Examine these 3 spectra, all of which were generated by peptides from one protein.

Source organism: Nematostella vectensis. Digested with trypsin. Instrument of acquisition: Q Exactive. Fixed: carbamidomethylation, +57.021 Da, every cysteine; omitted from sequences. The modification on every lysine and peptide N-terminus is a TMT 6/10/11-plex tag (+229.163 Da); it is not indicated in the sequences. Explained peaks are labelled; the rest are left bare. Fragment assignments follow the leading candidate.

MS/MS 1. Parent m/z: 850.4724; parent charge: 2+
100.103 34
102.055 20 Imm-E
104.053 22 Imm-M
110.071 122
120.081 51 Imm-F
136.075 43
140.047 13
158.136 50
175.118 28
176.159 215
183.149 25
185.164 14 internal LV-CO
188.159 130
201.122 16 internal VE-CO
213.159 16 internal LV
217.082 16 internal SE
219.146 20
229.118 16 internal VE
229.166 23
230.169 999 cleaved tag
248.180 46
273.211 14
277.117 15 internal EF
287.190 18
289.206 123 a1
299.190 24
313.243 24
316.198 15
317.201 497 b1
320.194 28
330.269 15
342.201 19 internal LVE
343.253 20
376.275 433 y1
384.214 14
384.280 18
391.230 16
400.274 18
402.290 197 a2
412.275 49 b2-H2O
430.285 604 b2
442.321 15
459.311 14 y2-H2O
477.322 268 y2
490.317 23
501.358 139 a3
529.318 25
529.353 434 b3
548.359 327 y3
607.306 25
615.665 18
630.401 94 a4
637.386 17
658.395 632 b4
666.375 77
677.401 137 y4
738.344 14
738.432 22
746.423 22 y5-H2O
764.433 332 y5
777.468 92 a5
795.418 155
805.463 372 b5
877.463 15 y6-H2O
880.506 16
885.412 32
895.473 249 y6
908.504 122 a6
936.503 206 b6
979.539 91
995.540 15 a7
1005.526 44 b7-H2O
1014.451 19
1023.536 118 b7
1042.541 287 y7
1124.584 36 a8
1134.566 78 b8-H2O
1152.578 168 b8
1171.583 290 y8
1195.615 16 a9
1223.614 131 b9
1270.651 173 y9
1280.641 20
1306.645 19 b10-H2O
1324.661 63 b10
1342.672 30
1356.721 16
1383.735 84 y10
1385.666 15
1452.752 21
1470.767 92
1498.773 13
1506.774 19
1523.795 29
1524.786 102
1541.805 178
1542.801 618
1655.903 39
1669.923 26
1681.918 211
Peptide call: SLVEFMSEATK [near certain, 99%]

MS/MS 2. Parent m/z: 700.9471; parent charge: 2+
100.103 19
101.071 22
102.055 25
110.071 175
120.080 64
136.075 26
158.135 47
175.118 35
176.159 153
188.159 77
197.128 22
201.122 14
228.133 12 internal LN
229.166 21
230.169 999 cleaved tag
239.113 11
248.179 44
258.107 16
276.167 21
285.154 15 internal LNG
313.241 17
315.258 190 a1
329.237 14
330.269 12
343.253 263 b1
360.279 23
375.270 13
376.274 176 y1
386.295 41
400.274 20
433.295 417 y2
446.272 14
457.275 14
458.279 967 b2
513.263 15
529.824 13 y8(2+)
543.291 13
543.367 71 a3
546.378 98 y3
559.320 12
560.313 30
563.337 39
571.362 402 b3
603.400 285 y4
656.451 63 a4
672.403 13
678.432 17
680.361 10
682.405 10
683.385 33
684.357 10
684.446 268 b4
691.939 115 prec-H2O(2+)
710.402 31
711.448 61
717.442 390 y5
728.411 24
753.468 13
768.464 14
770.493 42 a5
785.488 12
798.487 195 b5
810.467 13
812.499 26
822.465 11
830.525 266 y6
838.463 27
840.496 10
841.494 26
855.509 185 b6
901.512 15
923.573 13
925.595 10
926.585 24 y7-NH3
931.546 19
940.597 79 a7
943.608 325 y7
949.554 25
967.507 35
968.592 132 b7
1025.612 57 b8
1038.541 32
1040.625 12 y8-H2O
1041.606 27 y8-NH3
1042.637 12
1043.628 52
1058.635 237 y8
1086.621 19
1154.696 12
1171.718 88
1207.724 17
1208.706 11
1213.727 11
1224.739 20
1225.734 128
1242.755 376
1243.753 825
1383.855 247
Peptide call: LDLLNGLGK [near certain, 99%]

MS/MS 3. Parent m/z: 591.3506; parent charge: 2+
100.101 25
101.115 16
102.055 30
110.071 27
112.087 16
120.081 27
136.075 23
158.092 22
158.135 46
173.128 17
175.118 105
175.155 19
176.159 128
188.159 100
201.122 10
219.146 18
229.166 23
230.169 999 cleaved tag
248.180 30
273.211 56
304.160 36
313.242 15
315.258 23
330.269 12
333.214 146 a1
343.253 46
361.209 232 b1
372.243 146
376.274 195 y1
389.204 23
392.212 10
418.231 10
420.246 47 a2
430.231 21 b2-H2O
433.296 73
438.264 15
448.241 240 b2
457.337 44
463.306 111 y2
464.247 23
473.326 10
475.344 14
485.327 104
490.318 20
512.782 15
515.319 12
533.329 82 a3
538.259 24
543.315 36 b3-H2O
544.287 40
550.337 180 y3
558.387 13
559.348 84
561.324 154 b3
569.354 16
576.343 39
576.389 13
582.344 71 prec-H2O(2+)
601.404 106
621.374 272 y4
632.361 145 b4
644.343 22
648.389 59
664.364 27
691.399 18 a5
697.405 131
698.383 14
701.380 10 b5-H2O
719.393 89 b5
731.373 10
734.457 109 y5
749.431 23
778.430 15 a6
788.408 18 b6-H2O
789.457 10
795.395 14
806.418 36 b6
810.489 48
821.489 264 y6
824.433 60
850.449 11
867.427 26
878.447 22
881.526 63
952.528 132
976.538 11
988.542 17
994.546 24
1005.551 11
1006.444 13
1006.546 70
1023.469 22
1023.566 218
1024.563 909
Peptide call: MSIASSK [near certain, 99%]

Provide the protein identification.
Calponin-homology (CH) domain-containing protein (NEMVEDRAFT_v1g211305, A7SF38).